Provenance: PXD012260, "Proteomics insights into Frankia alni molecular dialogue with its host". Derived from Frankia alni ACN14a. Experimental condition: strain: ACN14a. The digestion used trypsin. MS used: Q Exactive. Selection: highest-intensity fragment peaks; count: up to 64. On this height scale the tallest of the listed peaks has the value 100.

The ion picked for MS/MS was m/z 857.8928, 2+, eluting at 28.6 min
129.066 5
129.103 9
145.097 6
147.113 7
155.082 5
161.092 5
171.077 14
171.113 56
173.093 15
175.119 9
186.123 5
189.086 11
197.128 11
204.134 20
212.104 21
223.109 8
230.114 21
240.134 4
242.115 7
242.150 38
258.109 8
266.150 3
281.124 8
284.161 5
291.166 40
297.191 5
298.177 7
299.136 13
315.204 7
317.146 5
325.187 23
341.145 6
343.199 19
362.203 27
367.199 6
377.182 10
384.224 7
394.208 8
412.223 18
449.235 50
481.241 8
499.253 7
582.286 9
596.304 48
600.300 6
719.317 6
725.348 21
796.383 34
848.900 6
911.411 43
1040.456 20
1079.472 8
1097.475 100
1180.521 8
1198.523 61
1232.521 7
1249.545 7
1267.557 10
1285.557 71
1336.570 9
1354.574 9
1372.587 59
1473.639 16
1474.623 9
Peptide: LGATSSTGEDAEFSASGK
P(correct): 99%
PTMs: none; Monoisotopic mass: 1713.7693 Da; Explained intensity: 83%; Bond coverage: 16 of 17; Taxon: Frankia alni
Explained peaks: 129.066 [int. GA] | 129.103 [y1-H2O] | 145.097 [int. AT-CO] | 147.113 [y1] | 155.082 [int. AT-H2O] | 161.092 [int. TS-CO] | 171.077 [int. TS-H2O] | 171.113 [b2] | 173.093 [int. AT] | 186.123 [y2-H2O] | 189.086 [int. TS] | 204.134 [y2] | 212.104 [int. GAT-H2O] | 230.114 [int. GAT] | 242.150 [b3] | 291.166 [y3] | 315.204 [a4] | 317.146 [int. GATS] | 325.187 [b4-H2O] | 343.199 [b4] | 362.203 [y4] | 412.223 [b5-H2O] | 449.235 [y5] | 499.253 [b6-H2O] | 596.304 [y6] | 600.300 [b7-H2O] | 725.348 [y7] | 796.383 [y8] | 911.411 [y9] | 1040.456 [y10] | 1079.472 [y11-H2O] | 1097.475 [y11] | 1180.521 [y12-H2O] | 1198.523 [y12] | 1285.557 [y13] | 1354.574 [y14-H2O] | 1372.587 [y14] | 1473.639 [y15]